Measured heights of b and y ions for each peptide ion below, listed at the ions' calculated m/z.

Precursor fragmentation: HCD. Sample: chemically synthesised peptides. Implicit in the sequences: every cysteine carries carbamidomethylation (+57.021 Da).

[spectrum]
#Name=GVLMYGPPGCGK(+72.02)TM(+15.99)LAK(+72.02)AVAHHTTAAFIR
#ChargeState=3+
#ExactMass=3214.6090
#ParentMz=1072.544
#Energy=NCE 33
      m/e Rel. Int. assignment
=============================
  157.097        15        b2
  175.119        33        y1
  270.181       100        b3
  288.203         9        y2
  577.346        12        y5
  621.307        11        b6
  678.393        23        y6
  779.441        46        y7
  916.500        73        y8
 1053.559        42        y9
 1092.583        12     y19++
 1124.596        48       y10
 1294.702        74       y12
 1326.673        47     y24++
 1355.661        40     b25++
 1494.818        20       y13
 1565.855        23       y14
 1678.939        15       y15

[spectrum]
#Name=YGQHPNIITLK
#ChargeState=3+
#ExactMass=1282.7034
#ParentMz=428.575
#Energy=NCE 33
      m/e Rel. Int. assignment
=============================
  147.113        61        y1
  221.092         7        b2
  260.197        28        y2
  349.151         8        b3
  349.156         8      b6++
  361.245        47        y3
  399.758        12      y7++
  405.698         2      b7++
  462.240         2      b8++
  468.287        26      y8++
  474.329        25        y4
  486.210        13        b4
  560.827        14     y10++
  587.413        11        y5
  697.305         9        b6
  701.456        21        y6
  798.508       100        y7
  810.389        18        b7
  923.473         2        b8
  935.567        11        y8

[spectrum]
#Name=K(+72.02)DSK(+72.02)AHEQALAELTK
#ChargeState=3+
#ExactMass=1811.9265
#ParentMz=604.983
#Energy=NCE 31
      m/e Rel. Int. assignment
=============================
  147.113        37        y1
  248.160        14        y2
  316.150        19        b2
  361.245         9        y3
  403.182         7        b3
  406.201         5      b6++
  437.256         1      y8++
  470.722        11      b7++
  570.270        27      b9++
  603.298         2        b4
  605.825       100     y11++
  626.812         7     b10++
  674.336         3        b5
  674.408         3        y6
  705.883         8     y12++
  726.852         8     b12++
  745.445        11        y7
  749.399        29     y13++
  806.912        31     y14++
  811.394         3        b6
  873.504         4        y8
  940.437         9        b7
 1002.547        13        y9
 1139.533         1        b9
 1139.605         5       y10
 1210.643         1       y11
 1252.617         4       b10
 1452.697         1       b12

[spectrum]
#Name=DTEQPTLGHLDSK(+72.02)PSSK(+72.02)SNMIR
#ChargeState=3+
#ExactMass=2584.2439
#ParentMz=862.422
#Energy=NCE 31
      m/e Rel. Int. assignment
=============================
  175.119        36        y1
  217.082        32        b2
  288.203        16        y2
  346.124        24        b3
  419.243         6        y3
  454.237         1      y7++
  474.183        12        b4
  497.753         2      y8++
  546.279        43      y9++
  546.770        18     b10++
  620.318        15        y5
  646.337        11     y10++
  747.367         4     y12++
  820.435         7        y6
  872.438        10     y14++
  883.416         7     b16++
  900.949        11     y15++
  907.467        11        y7
  957.491         6     y16++
  979.448         3        b9
  994.499        20        y8
 1008.015         4     y17++
 1056.541       100     y18++
 1091.551        70        y9
 1092.532        44       b10
 1149.531         4     b20++
 1185.092         2     y20++
 1207.559         5       b11
 1235.616         1     y21++
 1294.591         6       b12
 1378.699         9       y11
 1493.726         4       y12
 1494.707         7       b13
 1606.811        10       y13
 1743.869         1       y14
 1800.891         1       y15

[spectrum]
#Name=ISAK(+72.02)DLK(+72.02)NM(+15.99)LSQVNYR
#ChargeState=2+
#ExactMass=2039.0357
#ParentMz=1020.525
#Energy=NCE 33
      m/e Rel. Int. assignment
=============================
  175.119        54        y1
  201.123        20        b2
  272.160        28        b3
  338.182        28        y2
  452.225        80        y3
  472.277        14        b4
  551.294        50        y4
  587.304        41        b5
  679.352        36        y5
  766.384       100        y6
  879.468        48        y7
 1026.504        16        y8
 1140.547        69        y9
 1340.663        42       y10
 1453.747        16       y11
 1568.774        31       y12

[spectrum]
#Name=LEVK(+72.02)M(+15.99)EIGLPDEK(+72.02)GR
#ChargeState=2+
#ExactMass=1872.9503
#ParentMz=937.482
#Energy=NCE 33
      m/e Rel. Int. assignment
=============================
  175.119        54        y1
  232.140        33        y2
  243.134        42        b2
  342.202         8        b3
  561.299        24        y4
  773.379       100        y6
  943.484        87        y8
 1056.568        33        y9
 1185.611        24       y10
 1332.646        14       y11

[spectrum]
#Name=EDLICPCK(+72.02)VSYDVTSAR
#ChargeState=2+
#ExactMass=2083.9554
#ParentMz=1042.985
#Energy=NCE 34
      m/e Rel. Int. assignment
=============================
  175.119        76        y1
  245.077       100        b2
  246.156        18        y2
  333.188        14        y3
  358.161        73        b3
  434.236        20        y4
  533.304        68        y5
  648.331        29        y6
  811.394        16        y7
  898.427        89        y8
  997.495        80        y9
 1197.611        33       y10

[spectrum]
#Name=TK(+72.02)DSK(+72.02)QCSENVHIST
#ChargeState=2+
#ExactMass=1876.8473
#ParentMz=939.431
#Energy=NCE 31
      m/e Rel. Int. assignment
=============================
  302.171       100        b2
  417.198        71        b3
  457.241        42        y4
  504.230        23        b4
  556.309         6        y5
  661.780         3     b10++
  670.352         5        y6
  704.346        10        b5
  788.849         8     y13++
  832.405         7        b6
  879.902        11     b14++
  886.427        13        y8

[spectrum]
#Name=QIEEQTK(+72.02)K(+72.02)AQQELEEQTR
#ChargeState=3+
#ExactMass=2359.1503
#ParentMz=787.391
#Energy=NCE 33
      m/e Rel. Int. assignment
=============================
  175.119        50        y1
  242.150        14        b2
  276.167        14        y2
  371.193        14        b3
  404.225        35        y3
  500.235        10        b4
  533.268        55        y4
  565.290        10      b8++
  628.294        19        b5
  662.310        84        y5
  775.394        80        y6
  904.437       100        y7
  929.457        30        b7
 1032.496        84        y8
 1160.554        73        y9
 1231.591        80       y10
 1431.707        15       y11

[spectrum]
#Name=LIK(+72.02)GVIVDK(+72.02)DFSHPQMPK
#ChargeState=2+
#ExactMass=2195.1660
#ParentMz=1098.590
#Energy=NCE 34
      m/e Rel. Int. assignment
=============================
  147.113        10        y1
  227.175        14        b2
  244.166        32        y2
  375.206        16        y3
  427.292        40        b3
  484.313        35        b4
  583.381        36        b5
  600.317       100        y5
  696.465        11        b6
  737.376         7        y6
  807.403         5     y13++
  824.408        14        y7
  971.477        23        y8
  985.506        13     y16++
 1086.504        15        y9
 1286.620        18       y10
 1401.647        42       y11
 1500.715        40       y12
 1613.799        41       y13
 1712.868         6       y14
 1769.889        23       y15